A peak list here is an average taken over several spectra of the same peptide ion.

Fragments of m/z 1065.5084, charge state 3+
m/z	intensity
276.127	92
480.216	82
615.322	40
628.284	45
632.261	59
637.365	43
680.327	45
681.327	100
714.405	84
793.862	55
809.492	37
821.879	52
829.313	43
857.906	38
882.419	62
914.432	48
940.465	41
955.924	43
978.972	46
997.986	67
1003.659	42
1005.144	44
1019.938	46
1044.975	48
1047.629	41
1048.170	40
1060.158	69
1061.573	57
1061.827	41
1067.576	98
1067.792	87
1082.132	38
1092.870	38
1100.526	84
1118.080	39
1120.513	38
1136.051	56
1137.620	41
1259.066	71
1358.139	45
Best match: FQGFTVDEALMEIAGPQAYLMHC[Carbamidomethyl]LPAER (0.90)
Share of listed intensity explained: 24%
Assignments:
* 276.127 = b2
* 480.216 = b4
* 680.327 = b6
* 821.879 = y14^2
* 882.419 = y7
* 1100.526 = y19^2
* 1136.051 = y20^2
* 1358.139 = y24^2

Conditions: The sample derives from Zea mays. The fragmentation method was CID.